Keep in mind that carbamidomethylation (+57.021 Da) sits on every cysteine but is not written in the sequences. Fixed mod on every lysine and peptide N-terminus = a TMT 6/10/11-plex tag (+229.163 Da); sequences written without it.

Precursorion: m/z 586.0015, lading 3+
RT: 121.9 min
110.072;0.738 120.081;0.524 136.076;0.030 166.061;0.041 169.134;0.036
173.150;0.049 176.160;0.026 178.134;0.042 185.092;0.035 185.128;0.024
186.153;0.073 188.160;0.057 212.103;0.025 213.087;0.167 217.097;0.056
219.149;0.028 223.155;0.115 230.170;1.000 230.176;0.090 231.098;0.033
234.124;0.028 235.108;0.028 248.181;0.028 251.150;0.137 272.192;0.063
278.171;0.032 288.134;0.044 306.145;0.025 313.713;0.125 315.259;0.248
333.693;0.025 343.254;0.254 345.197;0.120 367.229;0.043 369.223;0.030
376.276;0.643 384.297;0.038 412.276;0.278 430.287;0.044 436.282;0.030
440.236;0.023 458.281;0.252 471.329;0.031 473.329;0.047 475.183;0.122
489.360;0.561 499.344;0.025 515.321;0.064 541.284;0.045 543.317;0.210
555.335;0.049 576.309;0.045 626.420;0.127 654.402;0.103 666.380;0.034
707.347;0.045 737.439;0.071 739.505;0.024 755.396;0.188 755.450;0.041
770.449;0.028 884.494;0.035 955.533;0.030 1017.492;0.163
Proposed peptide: IS(-h2o)MPDFDLHLK, 0.80
Precursor neutral mass: 1754.983 Da
Explained peaks:
376.276 y1
489.360 y2
626.420 y3
313.713 y3++
739.505 y4
343.254 b1
412.276 b2
543.317 b3
755.396 b5
1017.492 b7
315.259 a1
515.321 a3
185.092 internal PD-CO
213.087 internal PD
223.155 internal LH-CO
251.150 internal LH
475.183 internal PDFD
110.072 immonium H
120.081 immonium F
230.170 whole tag

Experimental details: The sample under study is from Homo sapiens. Conditions of this sample: run type: fraction series; material: cells; fraction: 7. Proteolytic enzyme: trypsin. Fragment spectra were generated by HCD and measured on Q Exactive HF.